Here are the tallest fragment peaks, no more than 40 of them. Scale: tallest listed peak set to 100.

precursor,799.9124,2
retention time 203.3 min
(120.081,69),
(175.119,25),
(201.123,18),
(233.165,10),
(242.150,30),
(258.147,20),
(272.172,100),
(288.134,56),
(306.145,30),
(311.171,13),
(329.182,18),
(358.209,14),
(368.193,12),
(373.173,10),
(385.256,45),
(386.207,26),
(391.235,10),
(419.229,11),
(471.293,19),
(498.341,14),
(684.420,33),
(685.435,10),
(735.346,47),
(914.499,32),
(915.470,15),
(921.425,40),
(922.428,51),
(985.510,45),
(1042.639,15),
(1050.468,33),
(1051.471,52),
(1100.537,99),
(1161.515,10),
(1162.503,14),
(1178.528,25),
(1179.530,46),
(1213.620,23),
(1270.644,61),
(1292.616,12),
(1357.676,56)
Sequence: AGISGLDADDWLLPR [confident]
Precursor error: +0.1 ppm
Intensity explained: 52%
Annotation: 175.119 -> y1, 201.123 -> int. IS, 242.150 -> b3, 258.147 -> int. GIS, 272.172 -> y2, 311.171 -> b4-H2O, 329.182 -> b4, 358.209 -> a5, 368.193 -> b5-H2O, 373.173 -> int. SGLD, 385.256 -> y3, 386.207 -> b5, 498.341 -> y4, 684.420 -> y5, 985.510 -> y8, 1100.537 -> y9, 1213.620 -> y10, 1270.644 -> y11, 1357.676 -> y12
Probably co-isolated: ASFLQEWGC(cam)ELTR/2 at m/z 798.88, with 306.145 -> b3, 419.229 -> b4, 735.346 -> y6, 921.425 -> y7, 1050.468 -> y8, 1178.528 -> y9

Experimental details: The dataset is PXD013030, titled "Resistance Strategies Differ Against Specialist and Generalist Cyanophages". Sample conditions: organism: Synechococcus; treatment: cyanophage infection. Cleavage enzyme: trypsin. The instrument in this experiment was Q Exactive; ions were fragmented by HCD.